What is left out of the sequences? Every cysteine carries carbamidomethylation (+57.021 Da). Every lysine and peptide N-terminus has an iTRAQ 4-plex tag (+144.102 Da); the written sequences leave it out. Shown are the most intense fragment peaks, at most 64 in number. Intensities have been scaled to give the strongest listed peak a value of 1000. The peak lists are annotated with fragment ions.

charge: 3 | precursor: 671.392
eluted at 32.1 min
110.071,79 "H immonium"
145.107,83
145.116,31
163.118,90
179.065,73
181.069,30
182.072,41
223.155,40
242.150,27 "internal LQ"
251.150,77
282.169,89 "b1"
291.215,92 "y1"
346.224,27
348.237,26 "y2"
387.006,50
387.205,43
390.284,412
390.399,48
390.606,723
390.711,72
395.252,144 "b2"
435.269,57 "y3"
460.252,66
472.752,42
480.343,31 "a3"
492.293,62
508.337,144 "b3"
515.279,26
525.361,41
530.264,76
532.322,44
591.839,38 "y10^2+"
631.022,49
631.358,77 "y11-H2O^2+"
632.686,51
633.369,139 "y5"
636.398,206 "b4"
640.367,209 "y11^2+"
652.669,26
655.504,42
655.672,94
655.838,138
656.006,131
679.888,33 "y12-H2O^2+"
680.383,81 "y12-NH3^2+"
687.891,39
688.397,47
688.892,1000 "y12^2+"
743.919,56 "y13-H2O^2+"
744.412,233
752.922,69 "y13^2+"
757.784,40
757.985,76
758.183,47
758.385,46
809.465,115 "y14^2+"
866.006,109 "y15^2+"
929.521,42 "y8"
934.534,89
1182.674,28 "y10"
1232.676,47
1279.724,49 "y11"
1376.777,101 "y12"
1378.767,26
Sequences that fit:
- HLLQPPPRPAQPTSGK, probability 99%
Mods: only the fixed ones | Formula: C85[13C]6H150N26[15N]2O23 | Monoisotopic mass: 2011.1571 Da | Matched intensity: 47% | Bonds covered: 11 of 15 | Protein: Integrator complex subunit 9 (INTS9, Q9NV88) | Location: 551-566 | Organism: Homo sapiens | Measured neutral mass: 2011.154 Da | Residues the ladder does not order: P7-R8, P9-Q11, P12-T13

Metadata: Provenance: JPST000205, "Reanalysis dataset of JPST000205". The analysed material came from Homo sapiens. iTRAQ 4-plex labelled peptides from HCT116 clones, SCX fractionation, reversed-phase LC-MS/MS on LTQ Orbitrap Velos with HCD (and CID) fragmentation. Sample conditions: strain: HCT116; material: cells; health: colorectal cancer; itraq mix: metastatic clone (116, 117) vs non-metastatic parent clone (114, 115). Proteolysis was carried out with trypsin. The peptides were measured on LTQ Orbitrap Velos.